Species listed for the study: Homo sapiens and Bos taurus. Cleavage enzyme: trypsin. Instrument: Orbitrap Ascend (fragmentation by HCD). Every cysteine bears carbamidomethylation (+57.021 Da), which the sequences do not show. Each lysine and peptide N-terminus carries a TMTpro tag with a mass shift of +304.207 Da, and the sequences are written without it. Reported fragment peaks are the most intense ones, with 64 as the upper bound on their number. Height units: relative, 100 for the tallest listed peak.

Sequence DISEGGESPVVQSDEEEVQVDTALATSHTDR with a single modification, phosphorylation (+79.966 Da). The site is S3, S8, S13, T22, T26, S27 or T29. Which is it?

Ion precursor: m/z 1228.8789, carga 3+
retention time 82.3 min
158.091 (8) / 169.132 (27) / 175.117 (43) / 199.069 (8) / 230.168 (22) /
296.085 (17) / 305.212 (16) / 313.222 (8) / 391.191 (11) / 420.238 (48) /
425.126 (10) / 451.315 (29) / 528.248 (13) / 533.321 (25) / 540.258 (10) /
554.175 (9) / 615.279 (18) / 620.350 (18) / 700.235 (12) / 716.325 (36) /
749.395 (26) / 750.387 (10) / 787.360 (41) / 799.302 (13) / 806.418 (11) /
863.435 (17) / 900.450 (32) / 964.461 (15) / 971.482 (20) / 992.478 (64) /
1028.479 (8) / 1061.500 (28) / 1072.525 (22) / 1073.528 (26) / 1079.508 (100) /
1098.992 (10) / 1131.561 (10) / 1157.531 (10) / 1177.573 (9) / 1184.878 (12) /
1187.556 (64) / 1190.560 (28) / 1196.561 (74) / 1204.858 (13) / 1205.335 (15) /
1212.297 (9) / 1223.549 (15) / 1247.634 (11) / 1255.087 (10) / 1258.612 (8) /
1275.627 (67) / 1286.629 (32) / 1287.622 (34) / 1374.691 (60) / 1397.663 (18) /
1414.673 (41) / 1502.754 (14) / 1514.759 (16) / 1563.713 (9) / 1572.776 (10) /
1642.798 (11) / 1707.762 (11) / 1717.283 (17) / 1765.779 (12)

Site = S13; peptide = DISEGGESPVVQS[Phospho]DEEEVQVDTALATSHTDR. b8 at 1079.508, b10 at 1275.627 and b11 at 1374.691 will fit S13 but will not fit S8. Take y11 at 1187.556, y12 at 1286.629 and y13 at 1414.673: this evidence fits S13 and not T22. b7 at 992.478, b8 at 1079.508 and b10 at 1275.627: consistent with S13, not with S3.

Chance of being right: 99%
Annotation:
y1-17: 158.091
y1: 175.117
cleaved tag: 305.212
y3: 391.191
b1: 420.238
y4: 528.248
b2: 533.321
y5: 615.279
b3: 620.350
y6: 716.325
b4: 749.395
y7: 787.360
b5: 806.418
b6: 863.435
y8: 900.450
y9: 971.482
b7: 992.478
b8-18: 1061.500
y10: 1072.525
y10 M+1: 1073.528
b8: 1079.508
y11: 1187.556
a10: 1247.634
b10: 1275.627
y12: 1286.629
y12 M+1: 1287.622
b11: 1374.691
y13-17: 1397.663
y13: 1414.673
b12: 1502.754
y15: 1642.798